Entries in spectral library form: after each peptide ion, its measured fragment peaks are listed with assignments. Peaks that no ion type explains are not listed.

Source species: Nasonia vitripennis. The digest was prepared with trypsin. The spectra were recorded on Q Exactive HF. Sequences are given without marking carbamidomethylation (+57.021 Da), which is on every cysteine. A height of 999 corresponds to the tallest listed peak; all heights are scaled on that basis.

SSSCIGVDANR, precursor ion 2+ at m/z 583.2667
86.097 105 imm L/I
133.043 92 imm C(cam)
147.076 61 a2
157.061 54 b2-H2O
175.071 81 b2
175.119 60 y1
230.058 32 SC-H2O internal
244.092 97 b3-H2O
248.069 139 SC internal
360.198 168 y3
394.137 28 a4
404.122 84 b4-H2O
422.133 50 b4
444.206 30 y8-NH3^2+
475.225 148 y4
574.295 110 y5
631.315 999 y6
744.398 336 y7
904.431 108 y8
991.459 76 y9
Match confidence: almost certain

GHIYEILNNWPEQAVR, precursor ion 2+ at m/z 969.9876
136.076 272 imm Y
175.119 430 y1
195.088 999 b2
308.172 719 b3
600.272 411 b5
699.379 651 y6
713.363 380 b6
826.446 238 b7
885.456 247 y7
961.476 233 prec-NH3^2+
999.507 189 y8
1113.543 461 y9
1226.628 539 y10
1339.708 358 y11
1468.763 245 y12
1631.814 480 y13
Match confidence: highly likely

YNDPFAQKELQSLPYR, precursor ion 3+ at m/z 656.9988
136.075 999 imm Y
175.119 144 y1
278.113 102 b2
393.139 102 b3
435.232 229 y3
635.351 173 y5
740.400 88 y12^2+
763.412 118 y6
788.926 287 y13^2+
846.439 68 y14^2+
1005.535 112 y8
1133.626 68 y9
Match confidence: almost certain

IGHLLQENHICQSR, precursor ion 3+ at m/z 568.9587
143.118 175 a2
175.119 207 y1
195.087 339 GH internal
223.155 229 HL-CO internal
251.150 307 HL internal
308.172 969 b3
400.693 198 y6^2+
421.255 280 b4
512.256 283 y12^3+
531.264 190 y13^3+
550.240 999 y4
577.260 197 y9-H2O^2+
577.757 252 y9-NH3^2+
634.297 157 y10-NH3^2+
642.810 594 y10^2+
663.323 661 y5
699.351 723 y11^2+
796.401 167 y13^2+
800.378 170 y6
914.421 164 y7
1043.471 244 y8
Match confidence: almost certain

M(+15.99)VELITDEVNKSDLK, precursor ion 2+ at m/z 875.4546
129.102 290 y1-H2O
130.086 92 y1-NH3
147.113 210 y1
183.113 106 b2-CH4SO
215.139 147 IT internal
219.116 573 a2
243.133 221 EL internal
247.111 634 b2
260.197 299 y2
312.157 186 b3-CH4SO
376.153 851 b3
425.240 195 b4-CH4SO
461.243 98 a4
462.253 131 y4
489.237 589 b4
602.321 117 b5
704.393 169 y6
752.404 124 y13^2+
803.463 102 y7
843.451 404 prec-CH4SO^2+
866.438 116 prec-H2O^2+
932.508 154 y8
1047.528 319 y9
1148.579 999 y10
1261.662 512 y11
1374.749 265 y12
1490.704 144 b13
1503.793 263 y13
Match confidence: almost certain